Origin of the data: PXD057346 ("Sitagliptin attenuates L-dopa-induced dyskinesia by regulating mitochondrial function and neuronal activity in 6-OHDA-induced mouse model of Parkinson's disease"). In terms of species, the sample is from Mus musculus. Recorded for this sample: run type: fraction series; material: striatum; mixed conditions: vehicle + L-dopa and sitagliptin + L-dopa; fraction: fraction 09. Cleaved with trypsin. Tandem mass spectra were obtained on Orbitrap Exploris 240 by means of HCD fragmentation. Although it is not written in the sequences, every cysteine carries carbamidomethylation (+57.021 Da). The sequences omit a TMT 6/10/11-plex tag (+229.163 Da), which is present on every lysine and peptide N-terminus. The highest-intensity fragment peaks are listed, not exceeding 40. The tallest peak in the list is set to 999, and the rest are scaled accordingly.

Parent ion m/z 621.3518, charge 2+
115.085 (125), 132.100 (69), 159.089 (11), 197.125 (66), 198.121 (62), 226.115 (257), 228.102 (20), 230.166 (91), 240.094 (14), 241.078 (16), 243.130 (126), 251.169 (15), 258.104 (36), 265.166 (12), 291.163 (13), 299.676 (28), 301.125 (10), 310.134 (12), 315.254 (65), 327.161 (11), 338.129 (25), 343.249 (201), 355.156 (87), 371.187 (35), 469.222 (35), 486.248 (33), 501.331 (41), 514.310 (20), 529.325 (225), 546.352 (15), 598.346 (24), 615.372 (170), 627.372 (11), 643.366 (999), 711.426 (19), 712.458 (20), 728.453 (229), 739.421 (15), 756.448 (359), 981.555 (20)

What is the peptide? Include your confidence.
LWNLPQEL - 0.99

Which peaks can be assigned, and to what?
b_3	643.366
b_4	756.448
internal PQ	226.115
a_4	728.453
b_2	529.325
b_1	343.249
a_3	615.372
y_2-18	243.130
intact tag	230.166
internal PQE	355.156
y_1	132.100
a_1	315.254
internal PQ-28	198.121
a_2	501.331
internal QE	258.104
y_3-18	371.187
y_4-17	469.222
y_4	486.248
b_6	981.555
b_4-17	739.421
internal QE-18	240.094
immonium W	159.089
internal WN	301.125

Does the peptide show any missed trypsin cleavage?
No site was missed.

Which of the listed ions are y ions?
y1 and y4.